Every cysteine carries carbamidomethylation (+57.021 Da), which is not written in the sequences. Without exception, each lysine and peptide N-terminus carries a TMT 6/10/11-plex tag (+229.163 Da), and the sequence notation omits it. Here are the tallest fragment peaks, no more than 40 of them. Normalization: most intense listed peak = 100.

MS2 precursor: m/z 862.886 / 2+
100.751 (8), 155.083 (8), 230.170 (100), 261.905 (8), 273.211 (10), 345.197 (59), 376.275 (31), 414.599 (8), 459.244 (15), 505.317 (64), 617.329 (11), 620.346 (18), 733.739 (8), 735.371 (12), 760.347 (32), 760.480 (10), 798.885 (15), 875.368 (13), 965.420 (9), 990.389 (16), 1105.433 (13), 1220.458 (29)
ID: DNWDDDDDEK (confidence 0.99)
PTMs: only the fixed ones | Chemical formula: C66[13C]8H107N15[15N]2O30 | Monoisotopic mass: 1723.7579 Da | Explained intensity: 85% | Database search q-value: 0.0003 | Protein's organism: Homo sapiens
Interpreted peaks: 230.170 [cleaved tag] | 505.317 [y2+] | 345.197 [b1+] | 760.347 [b4+] | 376.275 [y1+] | 1220.458 [b8+] | 620.346 [y3+] | 990.389 [b6+] | 459.244 [b2+] | 875.368 [b5+] | 1105.433 [b7+] | 735.371 [y4+] | 617.329 [a3+] | 965.420 [y6+]

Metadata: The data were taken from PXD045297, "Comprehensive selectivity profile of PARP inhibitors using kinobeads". The sample was prepared from Homo sapiens. Sample details: material: lysate mix of HEK293, K-562, HepG2 cells and placenta; method: kinobeads pull-down, TMT labelled. Protease for the digest: trypsin.